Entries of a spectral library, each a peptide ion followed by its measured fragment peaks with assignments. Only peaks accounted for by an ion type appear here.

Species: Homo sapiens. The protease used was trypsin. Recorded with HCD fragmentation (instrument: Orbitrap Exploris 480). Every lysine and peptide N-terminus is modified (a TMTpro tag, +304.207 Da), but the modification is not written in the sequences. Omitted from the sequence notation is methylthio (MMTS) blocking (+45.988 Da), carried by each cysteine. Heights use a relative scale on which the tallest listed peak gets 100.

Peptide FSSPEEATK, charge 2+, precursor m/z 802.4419
173.092 <34> <int(AT)>
227.103 <15> <int(PE)>
305.214 <84> <intact tag>
356.145 <18> <int(PEE)>
424.288 <42> <a1>
427.183 <11> <int(PEEA)>
451.320 <59> <y1>
452.283 <100> <b1>
511.321 <16> <a2>
539.315 <71> <b2>
552.368 <47> <y2>
598.350 <37> <a3>
608.337 <13> <b3-H2O>
623.404 <53> <y3>
626.347 <67> <b3>
752.449 <22> <y4>
824.446 <9> <a5>
852.442 <32> <b5>
953.490 <11> <a6>
978.543 <65> <y6>
981.483 <27> <b6>
1052.525 <22> <b7>
1065.577 <10> <y7>
1152.609 <17> <y8>
Probability correct: 99%

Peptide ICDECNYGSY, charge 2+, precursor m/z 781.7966
136.076 <100> <Y immonium>
145.061 <5> <int(GS)>
182.081 <28> <y1>
245.078 <5> <int(DE)>
269.113 <7> <y2>
305.215 <13> <intact tag>
308.124 <9> <y3-H2O>
390.305 <14> <a1>
418.299 <27> <b1>
567.297 <7> <b2>
654.329 <8> <a3>
682.323 <26> <b3>
811.364 <33> <b4>
960.368 <11> <b5>
1074.405 <11> <b6>
Probability correct: 99%

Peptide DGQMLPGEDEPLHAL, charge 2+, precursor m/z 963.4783
110.071 <100> <H immonium>
155.082 <2> <int(PG)>
181.109 <9> <int(HA-CO)>
209.103 <28> <int(HA)>
245.077 <2> <int(ED)>
284.124 <9> <int(PGE)>
305.215 <4> <intact tag>
317.128 <3> <int(GQM)>
322.187 <5> <y3-H2O>
340.198 <23> <y3>
348.204 <9> <int(PLH)>
399.151 <21> <int(PGED)>
420.242 <13> <b1>
477.264 <4> <b2>
528.193 <16> <int(PGEDE)>
550.335 <7> <y5>
577.326 <6> <a3>
605.321 <30> <b3>
625.247 <5> <int(PGEDEP)>
661.370 <3> <y6-H2O>
708.365 <11> <a4>
736.362 <42> <b4>
821.451 <11> <a5>
849.445 <65> <b5>
1077.521 <5> <y10>
1247.593 <4> <b9>
1376.634 <6> <b10>
Probability correct: 99%